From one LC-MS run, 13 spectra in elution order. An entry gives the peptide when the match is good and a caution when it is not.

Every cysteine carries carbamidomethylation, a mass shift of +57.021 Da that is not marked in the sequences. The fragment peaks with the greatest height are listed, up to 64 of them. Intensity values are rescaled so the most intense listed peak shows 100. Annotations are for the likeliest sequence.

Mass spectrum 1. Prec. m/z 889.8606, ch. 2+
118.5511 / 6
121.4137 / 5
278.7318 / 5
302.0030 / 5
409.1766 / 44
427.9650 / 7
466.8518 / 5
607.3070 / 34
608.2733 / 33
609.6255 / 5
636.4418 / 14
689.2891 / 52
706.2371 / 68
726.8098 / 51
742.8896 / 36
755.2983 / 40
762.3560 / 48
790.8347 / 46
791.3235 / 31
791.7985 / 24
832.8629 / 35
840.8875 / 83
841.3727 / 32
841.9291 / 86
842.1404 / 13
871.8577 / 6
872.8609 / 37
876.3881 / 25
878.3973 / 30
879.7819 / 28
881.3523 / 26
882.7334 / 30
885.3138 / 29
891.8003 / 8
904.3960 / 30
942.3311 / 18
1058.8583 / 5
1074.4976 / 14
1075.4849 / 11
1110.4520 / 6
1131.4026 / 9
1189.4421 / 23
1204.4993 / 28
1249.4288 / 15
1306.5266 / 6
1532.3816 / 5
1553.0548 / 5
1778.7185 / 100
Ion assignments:
y10 762.3560
y12 +GG 876.3881
y14 +PT 1074.4976
y17++ +PNS[Phospho] 726.8098
y18++ +G 755.2983
y19++ +A 790.8347
b13 1131.4026
b9-H2O 885.3138
b10-H2O 942.3311
b16-H3PO4 1204.4993
precursor-NH3++ 881.3523
precursor 1778.7185
Likeliest peptide: [Gln->pyro-Glu]-QSAGPNS[Phospho]PTGGGGGGGSGGTR
How sure: 80%
Could also be: [Gln->pyro-Glu]-QS[Phospho]AGPNSPTGGGGGGGSGGTR [10%]
These differ only in where the modification sits.
Observed mass: 1777.707 Da

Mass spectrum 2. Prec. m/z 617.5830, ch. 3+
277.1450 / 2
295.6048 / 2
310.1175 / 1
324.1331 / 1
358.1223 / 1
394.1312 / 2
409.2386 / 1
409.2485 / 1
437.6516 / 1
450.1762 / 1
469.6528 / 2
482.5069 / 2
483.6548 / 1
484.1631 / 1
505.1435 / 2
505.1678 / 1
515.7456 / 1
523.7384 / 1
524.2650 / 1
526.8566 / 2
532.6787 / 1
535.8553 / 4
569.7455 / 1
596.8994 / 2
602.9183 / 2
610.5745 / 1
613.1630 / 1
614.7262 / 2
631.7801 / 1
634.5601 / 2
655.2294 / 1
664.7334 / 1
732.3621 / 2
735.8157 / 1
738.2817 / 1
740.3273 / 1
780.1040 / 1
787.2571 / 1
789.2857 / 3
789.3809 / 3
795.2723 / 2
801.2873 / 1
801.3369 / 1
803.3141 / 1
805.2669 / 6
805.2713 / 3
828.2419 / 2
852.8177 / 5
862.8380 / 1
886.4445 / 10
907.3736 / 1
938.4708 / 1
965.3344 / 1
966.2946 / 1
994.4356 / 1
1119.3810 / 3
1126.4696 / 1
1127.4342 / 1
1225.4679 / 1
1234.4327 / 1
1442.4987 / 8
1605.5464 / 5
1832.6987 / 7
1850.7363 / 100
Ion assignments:
y3 +YVK 409.2485
y4 +D 524.2650
y6 +HA 732.3621
y7 +G 789.3809
y8 +P 886.4445
y9++ +C 523.7384
y11++ +TD 631.7801
y13++ +AH 735.8157
b6 805.2669
b9 +CPG 1119.3810
b12 +HAD 1442.4987
b13 +Y 1605.5464
b14++ +V 852.8177
b6-H2O 787.2571
b6-H2O++ 394.1312
b11-H2O++ 655.2294
precursor 1850.7363
internal-HAD 324.1331
Likeliest peptide: HY[Phospho]AHTDCPGHADYVK
How sure: 99%
Elemental formula: C77H108N23O27PS
Precursor error: +1.5 ppm
Cleavages seen: 10 of 14
Observed mass: 1849.727 Da

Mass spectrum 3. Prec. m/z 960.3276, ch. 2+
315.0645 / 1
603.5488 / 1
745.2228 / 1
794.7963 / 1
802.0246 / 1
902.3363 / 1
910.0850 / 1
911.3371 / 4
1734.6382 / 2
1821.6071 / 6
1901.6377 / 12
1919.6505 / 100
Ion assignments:
y2 +ES[Phospho] 315.0645
y6 745.2228
b15 1734.6382
precursor-H3PO4++ 911.3371
precursor 1919.6505
Likeliest peptide: EDAEHHPDEDVDESES[Phospho]
How sure: 50%
Could also be: EDAEHHPDEDVDES[Phospho]ES [10%]
These differ only in where the modification sits.
Observed mass: 1918.641 Da

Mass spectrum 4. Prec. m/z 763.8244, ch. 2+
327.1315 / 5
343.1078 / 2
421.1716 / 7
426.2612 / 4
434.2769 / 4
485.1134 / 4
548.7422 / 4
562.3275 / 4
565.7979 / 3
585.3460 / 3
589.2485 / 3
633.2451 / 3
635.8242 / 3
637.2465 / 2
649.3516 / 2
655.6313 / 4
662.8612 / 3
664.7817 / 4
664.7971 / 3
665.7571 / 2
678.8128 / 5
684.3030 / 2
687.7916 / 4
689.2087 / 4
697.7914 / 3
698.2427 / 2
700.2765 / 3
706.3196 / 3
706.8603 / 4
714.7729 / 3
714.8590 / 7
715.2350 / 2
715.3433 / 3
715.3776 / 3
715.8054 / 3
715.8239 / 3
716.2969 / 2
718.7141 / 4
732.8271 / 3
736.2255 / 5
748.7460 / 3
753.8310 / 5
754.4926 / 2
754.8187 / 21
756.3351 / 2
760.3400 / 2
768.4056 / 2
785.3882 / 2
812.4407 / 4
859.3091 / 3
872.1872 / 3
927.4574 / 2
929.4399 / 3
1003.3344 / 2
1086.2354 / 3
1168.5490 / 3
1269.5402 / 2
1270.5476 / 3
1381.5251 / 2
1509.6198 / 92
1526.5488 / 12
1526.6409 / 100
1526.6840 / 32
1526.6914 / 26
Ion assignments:
y5 562.3275
y6 +S 649.3516
y10 1269.5402
b5 715.2350
precursor-H2O++ 754.8187
precursor 1526.6409
y10 isotope 1270.5476
Likeliest peptide: QEY[Phospho]VDYSESAKK
How sure: 80%
Could also be: QEYVDY[Phospho]SESAKK [5%]
These differ only in where the modification sits.
Observed mass: 1525.634 Da

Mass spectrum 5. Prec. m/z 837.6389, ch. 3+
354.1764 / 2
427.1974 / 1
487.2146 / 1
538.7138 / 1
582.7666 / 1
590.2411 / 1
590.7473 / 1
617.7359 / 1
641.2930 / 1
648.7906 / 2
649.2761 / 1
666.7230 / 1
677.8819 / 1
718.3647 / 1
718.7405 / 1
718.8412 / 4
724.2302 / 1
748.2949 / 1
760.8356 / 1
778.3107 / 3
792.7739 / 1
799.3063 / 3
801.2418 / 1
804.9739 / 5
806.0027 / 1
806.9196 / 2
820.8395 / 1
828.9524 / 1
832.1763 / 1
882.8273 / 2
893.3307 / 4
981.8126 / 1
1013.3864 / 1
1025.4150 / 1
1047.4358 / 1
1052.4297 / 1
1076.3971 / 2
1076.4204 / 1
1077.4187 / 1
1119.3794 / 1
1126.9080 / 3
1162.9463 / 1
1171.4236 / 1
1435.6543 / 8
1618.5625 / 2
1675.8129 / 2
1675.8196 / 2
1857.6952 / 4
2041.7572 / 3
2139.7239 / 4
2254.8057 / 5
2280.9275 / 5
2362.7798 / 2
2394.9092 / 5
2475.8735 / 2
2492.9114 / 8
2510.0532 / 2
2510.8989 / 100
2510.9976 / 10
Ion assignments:
y5 649.2761
y6 +E 778.3107
y7 +D 893.3307
y10++ +T[Phospho]EE 666.7230
y11++ +D 724.2302
y15 1857.6952
y17 +DS[Phospho] 2139.7239
y18++ +L 1126.9080
b5 487.2146
b11++ 590.2411
b14 +T[Phospho]EE 1618.5625
y10-H3PO4++ 617.7359
y17-H3PO4 2041.7572
b4-H2O 354.1764
b16-H3PO4++ 882.8273
precursor-H3PO4+++ 804.9739
precursor 2510.8989
Likeliest peptide: NGSLDS[Phospho]PGKQDT[Phospho]EEDEEEDEK
How sure: 90%
Elemental formula: C92H145N25O53P2
Precursor error: +2.1 ppm
Cleavages seen: 9 of 20
Observed mass: 2509.895 Da

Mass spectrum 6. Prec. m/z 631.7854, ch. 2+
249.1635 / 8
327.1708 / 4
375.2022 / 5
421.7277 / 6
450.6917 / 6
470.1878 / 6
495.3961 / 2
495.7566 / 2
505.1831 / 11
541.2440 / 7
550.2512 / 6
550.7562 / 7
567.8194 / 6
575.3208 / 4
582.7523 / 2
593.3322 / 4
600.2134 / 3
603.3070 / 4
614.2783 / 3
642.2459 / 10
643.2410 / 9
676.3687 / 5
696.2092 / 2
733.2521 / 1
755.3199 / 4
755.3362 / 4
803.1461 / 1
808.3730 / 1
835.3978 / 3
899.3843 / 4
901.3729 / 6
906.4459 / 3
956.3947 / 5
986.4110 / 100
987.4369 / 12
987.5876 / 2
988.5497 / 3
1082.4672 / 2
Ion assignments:
y3 +Y[Phospho]SR 505.1831
y4 +H 642.2459
y5 +I 755.3199
y7 +GS 899.3843
y8 +S 986.4110
y9++ +I 550.2512
y9-NH3 1082.4672
y9-H2O++ 541.2440
b6-H2O 603.3070
a2 249.1635
y9++ isotope 550.7562
Likeliest peptide: YISGSIHY[Phospho]SR
How sure: 98%
Elemental formula: C53H80N15O19P
Precursor error: +5.5 ppm
Cleavages seen: 6 of 9
Observed mass: 1261.556 Da

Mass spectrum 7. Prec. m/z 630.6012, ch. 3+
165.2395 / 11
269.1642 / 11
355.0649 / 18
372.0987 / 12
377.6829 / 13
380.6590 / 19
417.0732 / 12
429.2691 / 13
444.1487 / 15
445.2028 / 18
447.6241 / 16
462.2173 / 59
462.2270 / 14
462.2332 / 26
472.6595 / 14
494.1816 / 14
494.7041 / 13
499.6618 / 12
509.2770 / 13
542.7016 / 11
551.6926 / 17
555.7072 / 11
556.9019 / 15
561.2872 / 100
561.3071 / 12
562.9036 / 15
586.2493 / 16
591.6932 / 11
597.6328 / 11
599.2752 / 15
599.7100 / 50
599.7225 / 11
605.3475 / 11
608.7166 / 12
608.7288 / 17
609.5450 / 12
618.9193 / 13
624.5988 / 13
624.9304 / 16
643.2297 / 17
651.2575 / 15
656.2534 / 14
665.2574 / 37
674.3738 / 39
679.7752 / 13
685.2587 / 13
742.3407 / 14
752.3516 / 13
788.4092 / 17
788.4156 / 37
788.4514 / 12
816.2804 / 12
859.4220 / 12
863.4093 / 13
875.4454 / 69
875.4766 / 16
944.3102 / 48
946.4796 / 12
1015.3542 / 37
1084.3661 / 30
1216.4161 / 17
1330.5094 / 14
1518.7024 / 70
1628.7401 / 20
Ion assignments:
y4 462.2173
y5 +V 561.2872
y6 +L 674.3738
y7 +N 788.4156
y8 +S 875.4454
y9 +A 946.4796
y14 1518.7024
b2 +Y[Phospho]Q 372.0987
b7 944.3102
b7++ 472.6595
b8 +A 1015.3542
b9++ +S 551.6926
b10 +N 1216.4161
b10++ 608.7166
b11++ +L 665.2574
y15-H2O 1628.7401
b2-NH3 355.0649
b8-NH3++ 499.6618
b9-H2O 1084.3661
b10-H2O++ 599.7100
b11-H2O++ 656.2534
precursor-H2O+++ 624.5988
precursor-NH3+++ 624.9304
Likeliest peptide: Y[Phospho]QGRDDEASNLVGEEK
How sure: 90%
Elemental formula: C74H117N22O34P
Precursor error: -1.2 ppm
Cleavages seen: 7 of 15
Observed mass: 1888.782 Da

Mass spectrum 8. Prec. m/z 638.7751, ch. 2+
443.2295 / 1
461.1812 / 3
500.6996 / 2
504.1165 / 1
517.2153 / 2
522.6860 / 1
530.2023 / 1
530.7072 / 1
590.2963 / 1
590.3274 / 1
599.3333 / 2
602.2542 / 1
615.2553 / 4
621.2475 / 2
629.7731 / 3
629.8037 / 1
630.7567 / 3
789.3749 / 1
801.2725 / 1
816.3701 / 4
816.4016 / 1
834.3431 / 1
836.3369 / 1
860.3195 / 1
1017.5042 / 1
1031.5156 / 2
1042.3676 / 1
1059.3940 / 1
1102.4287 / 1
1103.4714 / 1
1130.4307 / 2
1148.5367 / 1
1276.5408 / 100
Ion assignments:
y3 +Y[Phospho]AK 461.1812
y6 +LME 834.3431
b7 816.3701
b8 +Y[Phospho] 1059.3940
b8++ 530.2023
b9 +A 1130.4307
b8-NH3 1042.3676
precursor-H2O++ 629.7731
precursor 1276.5408
b8++ isotope 530.7072
Likeliest peptide: GRNDLMEY[Phospho]AK
How sure: 90%
Elemental formula: C50H82N15O20PS
Precursor error: +2.9 ppm
Cleavages seen: 4 of 9
Observed mass: 1275.536 Da

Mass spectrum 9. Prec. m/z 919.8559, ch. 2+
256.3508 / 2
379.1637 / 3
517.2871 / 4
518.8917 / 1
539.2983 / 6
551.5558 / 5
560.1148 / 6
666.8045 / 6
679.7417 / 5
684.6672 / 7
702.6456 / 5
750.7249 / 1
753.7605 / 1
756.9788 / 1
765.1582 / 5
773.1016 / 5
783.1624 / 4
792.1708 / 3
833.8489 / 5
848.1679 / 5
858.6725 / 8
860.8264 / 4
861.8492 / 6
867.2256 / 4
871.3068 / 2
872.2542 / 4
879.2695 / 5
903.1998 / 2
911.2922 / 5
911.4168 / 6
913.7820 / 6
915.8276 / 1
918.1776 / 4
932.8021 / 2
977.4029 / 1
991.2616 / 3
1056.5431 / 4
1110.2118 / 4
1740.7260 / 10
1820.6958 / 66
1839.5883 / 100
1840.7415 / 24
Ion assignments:
y4 517.2871
y9 1056.5431
b5 783.1624
b5-H2O 765.1582
Likeliest peptide: EQY[Phospho]S[Phospho]DAPEEIRDAR
How sure: 60%
Observed mass: 1837.697 Da

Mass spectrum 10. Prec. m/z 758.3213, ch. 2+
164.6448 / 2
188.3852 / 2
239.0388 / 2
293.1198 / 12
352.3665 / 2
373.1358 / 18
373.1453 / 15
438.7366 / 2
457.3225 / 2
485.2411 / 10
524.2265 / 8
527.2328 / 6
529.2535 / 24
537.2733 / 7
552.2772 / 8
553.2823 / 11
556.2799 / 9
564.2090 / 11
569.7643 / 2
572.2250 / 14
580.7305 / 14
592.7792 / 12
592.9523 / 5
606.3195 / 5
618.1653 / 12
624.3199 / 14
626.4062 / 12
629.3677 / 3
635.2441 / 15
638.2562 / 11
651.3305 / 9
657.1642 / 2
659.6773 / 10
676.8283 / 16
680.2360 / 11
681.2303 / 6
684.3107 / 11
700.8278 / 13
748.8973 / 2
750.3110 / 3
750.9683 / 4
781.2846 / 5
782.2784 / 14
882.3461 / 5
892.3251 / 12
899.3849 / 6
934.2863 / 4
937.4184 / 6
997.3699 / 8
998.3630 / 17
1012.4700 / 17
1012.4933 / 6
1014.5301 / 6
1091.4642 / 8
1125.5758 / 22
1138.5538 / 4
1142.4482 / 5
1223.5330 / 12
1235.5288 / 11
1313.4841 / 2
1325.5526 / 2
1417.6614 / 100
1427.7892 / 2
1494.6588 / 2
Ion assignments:
y6 680.2360
y7 +T 781.2846
y9 +SE 997.3699
y11 +LI 1223.5330
b5 606.3195
y8-H2O 892.3251
y9-H3PO4 899.3849
y10-H3PO4 1012.4700
y11-H3PO4 1125.5758
Likeliest peptide: YELISETGGS[Phospho]HDK
How sure: 95%
Could also be: YELISET[Phospho]GGSHDK [5%]
These differ only in where the modification sits.
Elemental formula: C61H95N16O27P
Precursor error: -0.6 ppm
Cleavages seen: 5 of 12
Observed mass: 1514.628 Da

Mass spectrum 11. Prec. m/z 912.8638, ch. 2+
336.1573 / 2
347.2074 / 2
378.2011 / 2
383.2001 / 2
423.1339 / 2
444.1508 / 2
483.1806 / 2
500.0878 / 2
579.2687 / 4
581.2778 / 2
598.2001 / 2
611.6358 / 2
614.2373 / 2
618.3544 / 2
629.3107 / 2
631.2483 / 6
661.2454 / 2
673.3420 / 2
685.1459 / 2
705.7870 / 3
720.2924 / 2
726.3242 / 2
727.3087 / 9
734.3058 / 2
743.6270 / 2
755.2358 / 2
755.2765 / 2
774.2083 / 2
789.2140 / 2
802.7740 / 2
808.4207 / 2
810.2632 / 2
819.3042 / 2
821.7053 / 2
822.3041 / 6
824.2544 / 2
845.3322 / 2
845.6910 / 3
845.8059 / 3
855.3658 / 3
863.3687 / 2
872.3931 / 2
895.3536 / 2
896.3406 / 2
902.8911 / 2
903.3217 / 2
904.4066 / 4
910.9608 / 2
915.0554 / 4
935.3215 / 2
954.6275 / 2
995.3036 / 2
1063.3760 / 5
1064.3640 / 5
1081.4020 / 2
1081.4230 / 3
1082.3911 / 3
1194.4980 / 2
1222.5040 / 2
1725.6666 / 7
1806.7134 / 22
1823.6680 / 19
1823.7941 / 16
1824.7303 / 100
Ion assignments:
y4 378.2011
y6 +SN 579.2687
y7 +Y[Phospho] 822.3041
y9 +QM 1081.4020
y10 +I 1194.4980
y12++ +NM 720.2924
b6 631.2483
b8 +IQ 872.3931
y8-H2O 935.3215
y9-H2O 1063.3760
y9-NH3 1064.3640
b5-NH3 483.1806
b7-H2O 726.3242
b7-NH3 727.3087
b8-NH3 855.3658
precursor 1824.7303
Likeliest peptide: QGAENMIQMY[Phospho]SNGSSK
How sure: 90%
Elemental formula: C70H114N21O30PS2
Precursor error: -4.9 ppm
Cleavages seen: 7 of 15
Observed mass: 1823.713 Da

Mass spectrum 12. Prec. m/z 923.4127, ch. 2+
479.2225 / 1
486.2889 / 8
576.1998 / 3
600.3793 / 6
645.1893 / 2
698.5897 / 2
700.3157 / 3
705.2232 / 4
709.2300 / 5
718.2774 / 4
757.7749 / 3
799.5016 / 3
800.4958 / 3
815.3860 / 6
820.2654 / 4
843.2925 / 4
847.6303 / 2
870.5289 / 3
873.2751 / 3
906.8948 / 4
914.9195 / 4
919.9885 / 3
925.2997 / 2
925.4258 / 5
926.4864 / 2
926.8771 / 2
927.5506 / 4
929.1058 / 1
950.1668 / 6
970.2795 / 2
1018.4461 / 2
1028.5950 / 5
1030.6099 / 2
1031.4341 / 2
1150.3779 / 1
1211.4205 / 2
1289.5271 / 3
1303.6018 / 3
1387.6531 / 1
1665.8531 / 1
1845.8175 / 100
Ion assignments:
y4 486.2889
y7 +TVI 799.5016
y8 +A 870.5289
y9 +G 927.5506
y10 +T 1028.5950
y15++ 815.3860
precursor 1845.8175
Likeliest peptide: SEGGEDY[Phospho]TGATVIEPLK
How sure: 75%
Could also be: S[Phospho]EGGEDYTGATVIEPLK [15%]
These differ only in where the modification sits.
Observed mass: 1844.811 Da

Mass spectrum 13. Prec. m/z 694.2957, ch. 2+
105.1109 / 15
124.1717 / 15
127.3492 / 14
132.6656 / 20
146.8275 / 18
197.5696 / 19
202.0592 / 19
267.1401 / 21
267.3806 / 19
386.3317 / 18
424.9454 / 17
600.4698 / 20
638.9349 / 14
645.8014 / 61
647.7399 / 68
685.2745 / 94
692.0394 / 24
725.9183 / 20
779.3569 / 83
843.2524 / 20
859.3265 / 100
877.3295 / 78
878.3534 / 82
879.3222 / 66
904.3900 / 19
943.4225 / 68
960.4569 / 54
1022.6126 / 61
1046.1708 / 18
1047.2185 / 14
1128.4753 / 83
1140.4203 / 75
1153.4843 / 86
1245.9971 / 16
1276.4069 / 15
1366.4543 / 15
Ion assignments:
y7 877.3295
y9 +LY 1153.4843
y7-H3PO4 779.3569
y7-H2O 859.3265
Likeliest peptide: YALYDASFET[Phospho]K
How sure: 50%
Could also be: YALYDAS[Phospho]FETK [5%]
These differ only in where the modification sits.
Observed mass: 1386.577 Da

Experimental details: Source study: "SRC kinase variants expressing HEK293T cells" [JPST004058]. Organism: Homo sapiens. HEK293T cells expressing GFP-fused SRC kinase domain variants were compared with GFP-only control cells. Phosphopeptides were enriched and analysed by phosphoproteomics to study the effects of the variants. The sample: strain: HEK293T; material: cell lysate; extract: TiO2 phosphopeptide enrichment. The peptides result from digestion with trypsin.